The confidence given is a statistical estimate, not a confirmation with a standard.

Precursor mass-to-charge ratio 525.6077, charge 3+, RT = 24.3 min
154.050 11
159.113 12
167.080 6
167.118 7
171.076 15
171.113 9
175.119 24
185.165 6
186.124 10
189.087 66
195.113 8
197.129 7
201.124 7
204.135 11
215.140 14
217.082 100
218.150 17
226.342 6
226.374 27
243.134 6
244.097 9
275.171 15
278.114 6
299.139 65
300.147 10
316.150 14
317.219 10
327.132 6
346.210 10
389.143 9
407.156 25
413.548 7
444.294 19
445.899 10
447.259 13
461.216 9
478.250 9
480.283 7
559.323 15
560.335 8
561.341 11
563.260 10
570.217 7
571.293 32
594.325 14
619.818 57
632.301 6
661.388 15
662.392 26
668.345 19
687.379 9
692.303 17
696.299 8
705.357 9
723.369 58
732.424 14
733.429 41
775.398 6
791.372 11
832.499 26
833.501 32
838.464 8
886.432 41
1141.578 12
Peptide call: AAPPPPGYHQN(deam)GVIR [99%]
Modified residues: deamidation on N11; Elemental formula: C71H107N21O20; Share of listed intensity explained: 18%; Bonds covered: 8 of 14; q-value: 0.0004; Protein match: Unconventional myosin-Ie (MYO1E, Q12965); Residues: 954-968; Taxon: Homo sapiens; Precursor neutral mass: 1573.801 Da
Peaks accounted for: 175.12: y1, 444.29: y4, 445.90: y12³⁺, 478.25: y13³⁺, 559.32: y5, 571.29: y10²⁺, 619.82: y11²⁺, 668.35: y12²⁺, 687.38: y6, 1141.58: y10

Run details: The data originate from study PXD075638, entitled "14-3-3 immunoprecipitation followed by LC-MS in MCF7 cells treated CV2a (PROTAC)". Origin (species): Homo sapiens. enzyme=trypsin. The instrument was Orbitrap Exploris 480, and the fragmentation method was HCD.